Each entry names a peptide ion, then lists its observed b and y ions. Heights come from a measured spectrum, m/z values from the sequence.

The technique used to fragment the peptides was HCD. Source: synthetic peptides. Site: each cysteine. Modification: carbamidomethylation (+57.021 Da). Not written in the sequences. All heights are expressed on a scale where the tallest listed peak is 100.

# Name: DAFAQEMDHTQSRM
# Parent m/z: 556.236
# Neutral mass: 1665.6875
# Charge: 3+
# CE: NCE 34
150.058: 11 y1, 187.071: 42 b2, 261.129: 2 y4^2+, 306.159: 4 y2,
334.140: 28 b3, 380.182: 18 y6^2+, 393.191: 15 y3, 405.177: 5 b4,
437.695: 11 y7^2+, 503.216: 20 y8^2+, 521.250: 22 y4, 567.737: 35 y9^2+,
622.298: 42 y5, 631.766: 32 y10^2+, 667.285: 100 y11^2+, 740.819: 33 y12^2+,
759.357: 34 y6, 874.384: 27 y7, 1005.424: 20 y8, 1134.467: 18 y9,
1262.525: 1 y10

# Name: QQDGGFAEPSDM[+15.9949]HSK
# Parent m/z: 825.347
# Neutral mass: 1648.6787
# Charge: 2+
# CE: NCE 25
234.145: 2 y2, 257.124: 4 b2, 518.239: 3 y4, 633.263: 2 b6,
639.775: 3 y12^2+, 817.351: 100 y7, 833.342: 3 b8, 946.393: 7 y8,
1017.427: 9 b10, 1164.499: 3 y10, 1278.542: 2 y12, 1393.569: 4 y13

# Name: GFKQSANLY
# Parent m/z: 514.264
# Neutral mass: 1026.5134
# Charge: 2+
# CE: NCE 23
182.081: 100 y1, 205.097: 6 b2, 295.165: 24 y2, 333.192: 3 b3,
367.185: 14 b7^2+, 423.727: 37 b8^2+, 461.251: 4 b4, 480.245: 2 y4,
548.283: 6 b5, 567.277: 1 y5, 619.320: 10 b6, 695.336: 2 y6,
733.363: 56 b7, 823.431: 19 y7, 846.447: 69 b8

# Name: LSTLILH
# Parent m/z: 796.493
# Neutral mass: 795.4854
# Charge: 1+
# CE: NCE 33
156.077: 100 y1, 269.161: 71 y2, 302.171: 30 b3, 382.245: 17 y3,
415.255: 65 b4, 528.339: 28 b5

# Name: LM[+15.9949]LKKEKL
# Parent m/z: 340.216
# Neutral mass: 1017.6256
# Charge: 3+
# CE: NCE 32
132.102: 59 y1, 260.197: 97 y2, 261.127: 29 b2, 323.218: 31 y5^2+,
379.760: 40 y6^2+, 389.239: 43 y3, 453.278: 30 y7^2+, 517.334: 92 y4,
645.429: 100 y5

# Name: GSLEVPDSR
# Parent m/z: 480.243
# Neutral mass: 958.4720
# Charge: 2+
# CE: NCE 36
145.061: 3 b2, 175.119: 7 y1, 237.619: 5 y4^2+, 258.145: 4 b3,
262.151: 100 y2, 377.178: 4 y3, 387.187: 5 b4, 474.231: 47 y4,
573.299: 29 y5, 702.342: 25 y6, 815.426: 4 y7

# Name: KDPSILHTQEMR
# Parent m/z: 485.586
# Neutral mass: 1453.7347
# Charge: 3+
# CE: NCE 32
175.119: 51 y1, 244.129: 21 b2, 306.159: 28 y2, 401.187: 26 y6^2+,
435.202: 8 y3, 457.729: 13 y7^2+, 514.271: 5 y8^2+, 541.298: 5 b5,
557.787: 18 y9^2+, 563.261: 13 y4, 606.314: 100 y10^2+, 654.382: 18 b6,
663.827: 15 y11^2+, 664.308: 69 y5, 801.367: 64 y6, 914.451: 44 y7,
1027.535: 10 y8, 1114.567: 10 y9